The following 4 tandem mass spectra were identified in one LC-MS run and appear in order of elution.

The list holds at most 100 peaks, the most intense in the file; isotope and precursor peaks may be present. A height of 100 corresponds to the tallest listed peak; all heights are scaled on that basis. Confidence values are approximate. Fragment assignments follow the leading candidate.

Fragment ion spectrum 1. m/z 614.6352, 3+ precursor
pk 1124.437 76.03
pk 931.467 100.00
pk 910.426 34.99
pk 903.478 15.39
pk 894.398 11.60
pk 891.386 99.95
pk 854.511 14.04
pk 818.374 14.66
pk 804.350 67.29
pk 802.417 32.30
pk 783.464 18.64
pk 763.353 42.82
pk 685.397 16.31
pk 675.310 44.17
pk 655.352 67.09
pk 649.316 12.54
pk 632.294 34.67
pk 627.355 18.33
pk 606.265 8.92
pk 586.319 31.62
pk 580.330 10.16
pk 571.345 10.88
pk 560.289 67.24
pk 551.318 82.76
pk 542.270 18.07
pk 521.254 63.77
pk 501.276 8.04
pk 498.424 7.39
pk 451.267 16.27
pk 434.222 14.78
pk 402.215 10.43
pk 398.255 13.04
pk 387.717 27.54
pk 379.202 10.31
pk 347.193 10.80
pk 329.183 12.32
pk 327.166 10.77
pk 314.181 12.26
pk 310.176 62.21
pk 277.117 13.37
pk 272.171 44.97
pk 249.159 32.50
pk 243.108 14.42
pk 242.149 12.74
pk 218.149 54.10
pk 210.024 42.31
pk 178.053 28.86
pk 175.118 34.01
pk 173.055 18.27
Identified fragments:
* 218.149 = y2
* 347.193 = y3
* 434.222 = y4
* 521.254 = y5
* 649.316 = y6
* 763.353 = y7
* 910.426 = y8
* 242.149 = b2
* 398.255 = b3
* 655.352 = b5
* 802.417 = b6
* 931.467 = b7
* 329.183 = y3-H2O
* 632.294 = y6-NH3
* 627.355 = a5
* 542.270 = int. QRQE
Best hit: LQRQEFEFNQSSEAK with an M+1 precursor
Probability: 99%
Modifications: none; Molecular formula: C79H121N23O28; Matched intensity: 36%; Cleavages seen: 11 of 14; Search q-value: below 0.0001

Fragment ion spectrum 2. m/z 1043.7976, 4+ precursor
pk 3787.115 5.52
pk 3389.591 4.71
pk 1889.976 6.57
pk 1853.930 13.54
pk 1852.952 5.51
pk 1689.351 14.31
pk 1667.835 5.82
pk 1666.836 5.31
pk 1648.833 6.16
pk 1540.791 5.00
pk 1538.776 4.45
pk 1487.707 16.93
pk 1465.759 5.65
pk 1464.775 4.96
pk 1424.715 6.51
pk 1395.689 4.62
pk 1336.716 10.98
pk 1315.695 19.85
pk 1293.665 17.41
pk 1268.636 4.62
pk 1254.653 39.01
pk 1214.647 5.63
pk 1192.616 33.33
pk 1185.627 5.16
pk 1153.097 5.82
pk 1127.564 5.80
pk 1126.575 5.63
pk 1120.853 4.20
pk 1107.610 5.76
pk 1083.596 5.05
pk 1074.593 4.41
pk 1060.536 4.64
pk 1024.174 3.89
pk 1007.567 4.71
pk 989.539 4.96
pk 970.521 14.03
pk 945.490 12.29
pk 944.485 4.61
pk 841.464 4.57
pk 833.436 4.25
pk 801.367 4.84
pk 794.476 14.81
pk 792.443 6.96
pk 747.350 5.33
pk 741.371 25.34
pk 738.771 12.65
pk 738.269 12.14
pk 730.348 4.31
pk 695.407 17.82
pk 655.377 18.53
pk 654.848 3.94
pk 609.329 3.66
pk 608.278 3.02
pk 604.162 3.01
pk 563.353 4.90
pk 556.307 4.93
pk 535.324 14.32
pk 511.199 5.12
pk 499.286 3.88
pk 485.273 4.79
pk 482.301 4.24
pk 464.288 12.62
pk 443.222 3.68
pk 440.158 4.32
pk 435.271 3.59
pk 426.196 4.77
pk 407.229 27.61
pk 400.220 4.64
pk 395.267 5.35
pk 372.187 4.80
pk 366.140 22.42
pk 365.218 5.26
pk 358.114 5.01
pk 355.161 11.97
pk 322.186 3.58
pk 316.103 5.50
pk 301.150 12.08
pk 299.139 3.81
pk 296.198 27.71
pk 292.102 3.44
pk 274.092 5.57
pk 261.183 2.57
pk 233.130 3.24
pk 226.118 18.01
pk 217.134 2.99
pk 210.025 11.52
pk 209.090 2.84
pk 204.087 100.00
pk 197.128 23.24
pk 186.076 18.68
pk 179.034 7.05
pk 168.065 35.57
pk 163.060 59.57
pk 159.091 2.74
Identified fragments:
* 407.229 = y3
* 535.324 = y4
* 792.443 = y6
* 1107.610 = y9
* 1464.775 = y12
* 1889.976 = y16
* 945.490 = y16^2
* 1315.695 = y23^2
* 197.128 = b2
* 296.198 = b3
* 395.267 = b4
* 482.301 = b5
* 695.407 = b7
* 794.476 = b8
* 1336.716 = b14
* 1540.791 = b16
* 989.539 = y8-NH3
* 609.329 = y10-H2O^2
* 464.288 = b5-H2O
* 563.353 = b6-H2O
* 1074.593 = b12-H2O
* 301.150 = int. SVN
* 355.161 = int. PQE
* 400.220 = int. VSVN
* 426.196 = int. PQEA
* 159.091 = W immonium
Best hit: VPVVSVNVPGGSPFGFPEKDTGIPQEAQTQTTIAWKPYK with an M+2 precursor
Probability: 90%
Modifications: none; Molecular formula: C192H293N47O57; Matched intensity: 28%; Cleavages seen: 14 of 38; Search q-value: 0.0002

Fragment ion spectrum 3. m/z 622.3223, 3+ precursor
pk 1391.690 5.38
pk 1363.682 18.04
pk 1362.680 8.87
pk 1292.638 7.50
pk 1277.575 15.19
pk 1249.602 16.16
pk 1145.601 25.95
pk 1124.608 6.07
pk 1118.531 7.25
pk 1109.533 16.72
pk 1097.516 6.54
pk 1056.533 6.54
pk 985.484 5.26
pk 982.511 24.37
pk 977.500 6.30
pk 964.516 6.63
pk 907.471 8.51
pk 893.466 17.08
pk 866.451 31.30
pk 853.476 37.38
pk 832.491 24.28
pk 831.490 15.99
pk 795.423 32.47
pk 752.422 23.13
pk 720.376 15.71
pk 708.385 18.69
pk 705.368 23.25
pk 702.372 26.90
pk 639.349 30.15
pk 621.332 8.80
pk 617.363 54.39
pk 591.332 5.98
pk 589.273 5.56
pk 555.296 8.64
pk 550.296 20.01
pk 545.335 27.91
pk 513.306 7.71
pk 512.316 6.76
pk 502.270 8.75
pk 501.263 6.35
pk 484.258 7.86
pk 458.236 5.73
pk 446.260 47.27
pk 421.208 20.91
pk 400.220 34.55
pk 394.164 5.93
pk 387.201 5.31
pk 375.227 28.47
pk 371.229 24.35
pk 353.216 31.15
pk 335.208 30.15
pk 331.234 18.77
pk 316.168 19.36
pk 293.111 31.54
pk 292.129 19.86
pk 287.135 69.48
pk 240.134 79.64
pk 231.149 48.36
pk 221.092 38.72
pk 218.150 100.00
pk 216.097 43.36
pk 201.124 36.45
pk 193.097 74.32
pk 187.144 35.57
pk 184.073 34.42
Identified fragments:
* 218.150 = y2
* 331.234 = y3
* 617.363 = y6
* 831.490 = y8
* 982.511 = y9
* 1145.601 = y10
* 1292.638 = y11
* 1363.682 = y12
* 371.229 = b3
* 502.270 = b4
* 720.376 = b6
* 201.124 = y2-NH3
* 513.306 = y5-NH3
* 964.516 = y9-H2O
* 240.134 = b2-H2O
* 353.216 = b3-H2O
* 484.258 = b4-H2O
* 555.296 = b5-H2O
* 702.372 = b6-H2O
* 287.135 = int. SQA
* 316.168 = int. LMA
* 400.220 = int. ISQA
Best hit: EKLMAFYETISQAIKA + a sodium ion in place of a proton (+21.982 Da) (site open)
Probability: 90%

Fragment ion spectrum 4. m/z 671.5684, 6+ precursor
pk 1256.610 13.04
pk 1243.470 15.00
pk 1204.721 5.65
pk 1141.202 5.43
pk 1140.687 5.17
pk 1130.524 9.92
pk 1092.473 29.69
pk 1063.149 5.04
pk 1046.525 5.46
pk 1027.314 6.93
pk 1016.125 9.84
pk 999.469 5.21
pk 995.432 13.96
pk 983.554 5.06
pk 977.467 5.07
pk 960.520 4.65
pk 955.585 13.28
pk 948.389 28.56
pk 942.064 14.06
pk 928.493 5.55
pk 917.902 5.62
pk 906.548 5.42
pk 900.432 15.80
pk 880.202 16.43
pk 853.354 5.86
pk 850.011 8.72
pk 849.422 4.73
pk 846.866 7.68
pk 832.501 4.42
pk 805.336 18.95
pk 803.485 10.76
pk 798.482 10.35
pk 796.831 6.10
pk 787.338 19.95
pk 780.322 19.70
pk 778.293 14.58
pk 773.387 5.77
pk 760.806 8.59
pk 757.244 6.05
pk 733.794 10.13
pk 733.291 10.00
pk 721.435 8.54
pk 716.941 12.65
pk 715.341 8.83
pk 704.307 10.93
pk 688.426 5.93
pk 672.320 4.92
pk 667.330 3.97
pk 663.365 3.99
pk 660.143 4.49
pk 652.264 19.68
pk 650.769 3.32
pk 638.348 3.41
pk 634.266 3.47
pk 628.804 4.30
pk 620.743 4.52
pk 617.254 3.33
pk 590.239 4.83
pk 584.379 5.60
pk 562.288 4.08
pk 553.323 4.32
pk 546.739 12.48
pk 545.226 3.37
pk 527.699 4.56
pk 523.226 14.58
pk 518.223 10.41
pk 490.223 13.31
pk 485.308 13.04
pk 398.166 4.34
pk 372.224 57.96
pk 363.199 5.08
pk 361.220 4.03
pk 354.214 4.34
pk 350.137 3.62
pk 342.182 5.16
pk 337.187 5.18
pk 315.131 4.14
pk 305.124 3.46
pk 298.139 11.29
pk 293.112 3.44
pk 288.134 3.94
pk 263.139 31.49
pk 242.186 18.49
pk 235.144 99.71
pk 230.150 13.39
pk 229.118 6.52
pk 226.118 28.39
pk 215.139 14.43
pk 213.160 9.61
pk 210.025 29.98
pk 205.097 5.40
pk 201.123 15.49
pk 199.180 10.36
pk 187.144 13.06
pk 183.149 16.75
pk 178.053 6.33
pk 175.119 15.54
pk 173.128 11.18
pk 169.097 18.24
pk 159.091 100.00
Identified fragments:
* 372.224 = y3
* 485.308 = y4
* 584.379 = y5
* 721.435 = y6
* 361.220 = y6^2
* 850.011 = y15^2
* 906.548 = y16^2
* 942.064 = y17^2
* 1140.687 = y21^2
* 760.806 = y21^3
* 1204.721 = y22^2
* 803.485 = y22^3
* 242.186 = b2
* 1046.525 = b9
* 354.214 = y3-H2O
* 298.139 = int. PAE
* 518.223 = int. PAEGY
* 704.307 = int. PAEGYW
* 159.091 = W immonium
Best hit: LKPAEGYWTIILTKQGVLKALAARPLDIQLHVLPQK with an M+2 precursor
Probability: 90%
Modifications: none; Molecular formula: C189H313N49O47; Matched intensity: 26%; Cleavages seen: 11 of 35; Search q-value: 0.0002

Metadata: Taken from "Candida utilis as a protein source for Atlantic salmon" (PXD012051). Taxonomy: Salmo salar. Experimental condition: material: blood plasma. Protease used: trypsin. Which instrument? Q Exactive.